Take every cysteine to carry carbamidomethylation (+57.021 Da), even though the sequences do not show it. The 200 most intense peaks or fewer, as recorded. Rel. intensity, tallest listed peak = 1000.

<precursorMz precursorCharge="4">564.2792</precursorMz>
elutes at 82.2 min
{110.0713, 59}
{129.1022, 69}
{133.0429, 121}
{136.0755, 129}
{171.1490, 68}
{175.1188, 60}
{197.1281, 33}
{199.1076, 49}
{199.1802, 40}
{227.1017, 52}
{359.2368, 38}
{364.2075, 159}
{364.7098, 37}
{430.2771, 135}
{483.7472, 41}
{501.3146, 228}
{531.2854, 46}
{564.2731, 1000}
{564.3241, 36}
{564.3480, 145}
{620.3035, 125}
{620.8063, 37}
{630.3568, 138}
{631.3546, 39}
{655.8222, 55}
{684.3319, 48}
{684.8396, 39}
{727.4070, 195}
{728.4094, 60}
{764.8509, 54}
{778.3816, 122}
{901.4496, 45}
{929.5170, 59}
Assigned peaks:
H immonium	110.07
C(cam) immonium	133.04
y1	175.12
internal-PE-CO	199.11
internal-PE	227.10
y3	359.24
y7²⁺	364.21
y7²⁺ M+1	364.71
y4	430.28
b8²⁺	483.75
y5	501.31
b9-H2O²⁺	531.29
b10²⁺	620.30
b10²⁺ M+1	620.81
y6	630.36
y6 M+1	631.35
b11²⁺	655.82
b12²⁺	684.33
b12²⁺ M+1	684.84
y7	727.41
y7 M+1	728.41
Peptide candidates:
1. KEILEEHSLCAGCPEAAALR 90%
2. KELLEEHSLCAGCPEAAALR 5%
The I/L forms fit the peaks equally well.
Modified residues: only the fixed ones
Formula: C94H156N28O32S2
Error: -0.2 ppm

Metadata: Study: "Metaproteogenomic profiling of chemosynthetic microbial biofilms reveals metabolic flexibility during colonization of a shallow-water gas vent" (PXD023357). Metaproteogenomic study of filamentous chemosynthetic microbial biofilms at a shallow-water CO2/H2S gas vent, comparing a young biofilm (grown 4 days on glass slides) with an established filament community on rocks. One sample of each stage was analysed by label-free metaproteomics, with metagenomes used for protein identification. Sample details: organism: microbial mat metagenome (Epsilon- and Gammaproteobacteria); material: filamentous microbial biofilm; setting: shallow-water marine gas vent, about 3 m depth; extract: total protein, Laemmli buffer and urea, in-gel trypsin digest; method: label-free nanoLC-MS/MS, C18, Q Exactive HF, data-dependent acquisition. Proteolytic enzyme: trypsin.